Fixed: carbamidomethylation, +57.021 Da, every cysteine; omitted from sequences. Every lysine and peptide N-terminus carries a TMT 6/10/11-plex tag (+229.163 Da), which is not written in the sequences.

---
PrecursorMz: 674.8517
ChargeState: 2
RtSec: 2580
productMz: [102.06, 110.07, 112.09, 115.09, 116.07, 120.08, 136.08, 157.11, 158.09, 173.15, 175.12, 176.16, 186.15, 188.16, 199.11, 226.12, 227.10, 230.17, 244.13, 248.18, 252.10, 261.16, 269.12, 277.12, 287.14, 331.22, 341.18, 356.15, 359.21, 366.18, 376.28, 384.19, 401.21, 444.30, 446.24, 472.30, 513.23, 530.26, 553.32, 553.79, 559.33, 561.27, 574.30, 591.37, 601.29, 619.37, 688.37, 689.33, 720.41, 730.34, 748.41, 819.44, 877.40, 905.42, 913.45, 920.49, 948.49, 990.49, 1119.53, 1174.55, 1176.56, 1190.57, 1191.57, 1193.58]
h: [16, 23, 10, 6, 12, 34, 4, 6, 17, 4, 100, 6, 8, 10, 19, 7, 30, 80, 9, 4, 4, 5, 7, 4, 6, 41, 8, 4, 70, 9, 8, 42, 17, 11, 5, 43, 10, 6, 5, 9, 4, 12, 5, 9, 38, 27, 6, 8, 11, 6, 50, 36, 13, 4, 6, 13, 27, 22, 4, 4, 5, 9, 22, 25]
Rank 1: no peptide assigned

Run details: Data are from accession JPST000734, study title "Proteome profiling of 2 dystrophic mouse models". The sample was obtained from Mus musculus. Conditions of this sample: strain: C57BL/6 background; material: tibialis anterior muscle; health: mixed: healthy and Duchenne muscular dystrophy models; time: 16 weeks of age; multiplexed genotypes: wild type, mdx, mdx52 (3 mice each); fraction: IEF fraction 32. Protease used: trypsin. Note that the data were acquired on Q Exactive with HCD fragmentation.